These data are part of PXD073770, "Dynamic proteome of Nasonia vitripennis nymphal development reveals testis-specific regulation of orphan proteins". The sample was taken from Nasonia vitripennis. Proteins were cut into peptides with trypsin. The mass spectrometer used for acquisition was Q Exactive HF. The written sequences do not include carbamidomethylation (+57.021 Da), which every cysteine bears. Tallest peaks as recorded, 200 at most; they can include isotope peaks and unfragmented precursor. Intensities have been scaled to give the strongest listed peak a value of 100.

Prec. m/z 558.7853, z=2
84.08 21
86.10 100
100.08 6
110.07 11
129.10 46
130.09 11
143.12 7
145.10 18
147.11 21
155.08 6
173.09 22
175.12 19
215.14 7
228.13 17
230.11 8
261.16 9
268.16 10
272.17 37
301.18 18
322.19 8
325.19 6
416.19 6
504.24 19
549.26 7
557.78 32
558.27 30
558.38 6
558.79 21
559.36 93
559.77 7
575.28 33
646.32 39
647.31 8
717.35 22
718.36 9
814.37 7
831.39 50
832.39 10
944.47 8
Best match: ATINAAAGADNK - confident, 99%
Modified residues: none | Formula: C45H77N15O18 | Mass error: -0.9 ppm | Share of listed intensity explained: 59% | Cleavages seen: 8 of 11 | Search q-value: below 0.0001 | Source protein: Lissencephaly-1 homolog (100113798, A0A7M7QWW2) | Protein's organism: Nasonia vitripennis
Labelled peaks: [(84.08, "Imm-K-NH3"), (86.10, "Imm-L/I"), (129.10, "y1-H2O"), (130.09, "y1-NH3"), (145.10, "a2"), (147.11, "y1"), (155.08, "b2-H2O"), (173.09, "b2"), (215.14, "internal TI"), (228.13, "internal IN"), (261.16, "y2"), (268.16, "b3-H2O"), (504.24, "y5"), (575.28, "y6"), (646.32, "y7"), (647.31, "y7 iso1"), (717.35, "y8"), (718.36, "y8 iso1"), (814.37, "y9-NH3"), (831.39, "y9"), (944.47, "y10")]